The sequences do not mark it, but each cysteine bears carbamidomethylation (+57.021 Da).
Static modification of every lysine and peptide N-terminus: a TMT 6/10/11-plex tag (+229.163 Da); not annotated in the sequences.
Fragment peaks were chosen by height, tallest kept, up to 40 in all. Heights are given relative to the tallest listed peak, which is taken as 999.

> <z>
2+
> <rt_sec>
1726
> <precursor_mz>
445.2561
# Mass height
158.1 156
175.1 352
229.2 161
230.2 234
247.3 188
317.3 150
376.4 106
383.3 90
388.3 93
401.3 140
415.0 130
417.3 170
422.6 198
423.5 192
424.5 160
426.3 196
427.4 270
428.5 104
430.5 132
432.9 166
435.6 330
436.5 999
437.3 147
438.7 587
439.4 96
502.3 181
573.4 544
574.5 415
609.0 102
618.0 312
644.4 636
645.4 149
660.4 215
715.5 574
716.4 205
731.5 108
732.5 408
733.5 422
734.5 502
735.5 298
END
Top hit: SGQAAAR, probability 98%
Calculated mass: 888.4980 Da; Intensity explained: 38%; Bond coverage: 4 of 6; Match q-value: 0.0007; Stretches of unproven order: G2-Q3
Identified fragments: y1+ 175.1, y4+ 388.3, y6+ 573.4, b3+ 502.3, b5+ 644.4, b6+ 715.5, y2-NH3+ 229.2, y3+ or b1+ 317.3, precursor-H2O++ 436.5, b5+ isotope 645.4, b6+ isotope 716.4

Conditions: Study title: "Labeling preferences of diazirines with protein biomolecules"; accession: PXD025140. Organism(s): Homo sapiens. Recorded for this sample: strain: SK-N-SH; material: cells; extract: streptavidin enrichment of probe-labelled proteins, tryptic peptides; fraction: fraction 1. Protease: trypsin. Instrument used: Orbitrap Fusion. Fragmentation used: CID. Low-resolution MS/MS; allow 0.5 m/z on fragment masses.